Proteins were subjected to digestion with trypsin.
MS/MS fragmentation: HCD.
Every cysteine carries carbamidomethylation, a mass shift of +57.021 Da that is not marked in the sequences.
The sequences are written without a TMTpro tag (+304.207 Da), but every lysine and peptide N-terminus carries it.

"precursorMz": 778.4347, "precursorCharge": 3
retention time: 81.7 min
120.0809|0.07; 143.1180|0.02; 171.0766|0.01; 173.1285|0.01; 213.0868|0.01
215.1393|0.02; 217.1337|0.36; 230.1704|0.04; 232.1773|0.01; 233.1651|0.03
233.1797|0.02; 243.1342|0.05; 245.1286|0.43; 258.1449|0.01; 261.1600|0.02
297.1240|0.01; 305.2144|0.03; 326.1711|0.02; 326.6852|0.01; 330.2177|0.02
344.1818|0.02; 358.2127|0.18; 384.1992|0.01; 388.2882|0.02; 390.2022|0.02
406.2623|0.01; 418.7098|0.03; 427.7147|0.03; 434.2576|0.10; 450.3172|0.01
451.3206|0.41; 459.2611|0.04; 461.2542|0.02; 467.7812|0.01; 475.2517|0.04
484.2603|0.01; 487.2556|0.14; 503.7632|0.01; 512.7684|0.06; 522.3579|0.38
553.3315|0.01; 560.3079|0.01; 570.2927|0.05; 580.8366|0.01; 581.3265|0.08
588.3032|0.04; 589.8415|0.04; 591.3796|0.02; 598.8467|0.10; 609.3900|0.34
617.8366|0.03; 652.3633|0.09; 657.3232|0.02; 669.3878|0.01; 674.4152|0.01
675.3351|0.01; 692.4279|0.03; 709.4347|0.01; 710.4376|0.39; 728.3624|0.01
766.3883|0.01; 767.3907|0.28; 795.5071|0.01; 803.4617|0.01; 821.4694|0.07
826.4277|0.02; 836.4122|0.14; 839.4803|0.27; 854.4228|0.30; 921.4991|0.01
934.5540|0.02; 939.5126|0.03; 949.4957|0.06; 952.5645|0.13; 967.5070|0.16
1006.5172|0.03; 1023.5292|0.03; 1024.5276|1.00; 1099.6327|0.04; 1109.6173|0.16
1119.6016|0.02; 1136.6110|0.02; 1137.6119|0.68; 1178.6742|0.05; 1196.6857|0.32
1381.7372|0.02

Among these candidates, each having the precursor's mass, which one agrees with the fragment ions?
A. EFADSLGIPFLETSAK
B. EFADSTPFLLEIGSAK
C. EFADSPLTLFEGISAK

Answer A: EFADSLGIPFLETSAK. Looking at matched b and y ions, we get 18 for A, 8 for B and 8 for C.

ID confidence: 0.99
Fragment ions:
immonium F 120.0809
int. LE-CO 215.1393
int. PF-CO 217.1337
int. FL-CO 233.1651
int. LE 243.1342
int. PF 245.1286
int. SLG 258.1449
int. FL 261.1600
cleaved tag 305.2144
int. LET-H2O 326.1711
int. LET 344.1818
int. IPF 358.2127
int. FLE 390.2022
a1 406.2623
b1 434.2576
y1 451.3206
y6-H2O^2 467.7812
int. PFLE 487.2556
y2 522.3579
a2 553.3315
b2 581.3265
int. PFLET 588.3032
y8-H2O^2 589.8415
y3-H2O 591.3796
y8^2 598.8467
y3 609.3900
b3 652.3633
int. PFLETS 675.3351
y4-H2O 692.4279
y4 710.4376
b4 767.3907
y5-H2O 821.4694
a5 826.4277
b5-H2O 836.4122
y5 839.4803
b5 854.4228
y6-H2O 934.5540
a6 939.5126
b6-H2O 949.4957
y6 952.5645
b6 967.5070
b7-H2O 1006.5172
b7 1024.5276
y7 1099.6327
a8 1109.6173
b8-H2O 1119.6016
b8 1137.6119
y8-H2O 1178.6742
y8 1196.6857
b10 1381.7372